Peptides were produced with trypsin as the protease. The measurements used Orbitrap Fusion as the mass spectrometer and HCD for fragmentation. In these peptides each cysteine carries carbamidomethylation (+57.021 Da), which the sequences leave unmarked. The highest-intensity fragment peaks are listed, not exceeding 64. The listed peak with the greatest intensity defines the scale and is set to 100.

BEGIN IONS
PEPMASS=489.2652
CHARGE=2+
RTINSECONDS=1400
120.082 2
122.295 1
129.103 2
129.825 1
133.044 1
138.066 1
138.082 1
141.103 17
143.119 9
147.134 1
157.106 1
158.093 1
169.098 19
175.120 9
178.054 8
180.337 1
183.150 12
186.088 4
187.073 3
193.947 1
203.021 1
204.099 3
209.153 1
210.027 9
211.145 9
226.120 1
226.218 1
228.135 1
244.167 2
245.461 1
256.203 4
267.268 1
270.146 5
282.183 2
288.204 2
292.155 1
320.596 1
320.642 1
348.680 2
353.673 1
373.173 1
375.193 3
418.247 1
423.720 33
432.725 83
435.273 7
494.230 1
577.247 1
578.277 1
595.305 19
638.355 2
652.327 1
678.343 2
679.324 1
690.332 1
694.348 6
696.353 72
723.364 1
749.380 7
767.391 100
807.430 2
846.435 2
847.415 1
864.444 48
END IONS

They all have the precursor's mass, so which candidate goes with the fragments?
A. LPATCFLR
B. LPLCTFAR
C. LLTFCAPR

LPATCFLR, candidate A. Matched b and y ions stand at 12 for A, 5 for B and 3 for C.

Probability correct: 0.99
Fragment ions:
- 175.120: y1
- 288.204: y2
- 435.273: y3
- 595.305: y4
- 696.353: y5
- 348.680: y5++
- 767.391: y6
- 864.444: y7
- 432.725: y7++
- 211.145: b2
- 282.183: b3
- 690.332: b6
- 158.093: y1-NH3
- 418.247: y3-NH3
- 578.277: y4-NH3
- 678.343: y5-H2O
- 679.324: y5-NH3
- 749.380: y6-H2O
- 375.193: y6-H2O++
- 846.435: y7-H2O
- 847.415: y7-NH3
- 423.720: y7-H2O++
- 183.150: a2
- 141.103: internal PA-CO
- 169.098: internal PA
- 270.146: internal PAT
- 577.247: internal PATCF
- 120.082: F immonium
- 133.044: C(cam) immonium